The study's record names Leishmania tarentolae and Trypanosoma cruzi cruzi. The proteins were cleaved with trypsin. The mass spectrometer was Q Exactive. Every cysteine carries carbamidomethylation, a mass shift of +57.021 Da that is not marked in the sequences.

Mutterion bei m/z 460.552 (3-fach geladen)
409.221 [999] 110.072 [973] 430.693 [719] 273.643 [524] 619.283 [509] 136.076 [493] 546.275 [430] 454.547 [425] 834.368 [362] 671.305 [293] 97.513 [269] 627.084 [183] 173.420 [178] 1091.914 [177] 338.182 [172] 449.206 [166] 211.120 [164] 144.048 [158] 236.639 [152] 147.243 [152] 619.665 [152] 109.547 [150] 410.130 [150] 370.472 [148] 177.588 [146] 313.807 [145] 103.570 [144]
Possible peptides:
* QRQEEYHAYR - 0.90
Mods: none; Calculated monoisotopic mass: 1378.6378 Da; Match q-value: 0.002; Stretches of unproven order: Q1-E5, Y9-R10
Interpreted peaks:
y2	338.182
y3	409.221
y4	546.275
y4++	273.643
b5	671.305
b6	834.368
parent-H2O+++	454.547
Imm-H	110.072
Imm-Y	136.076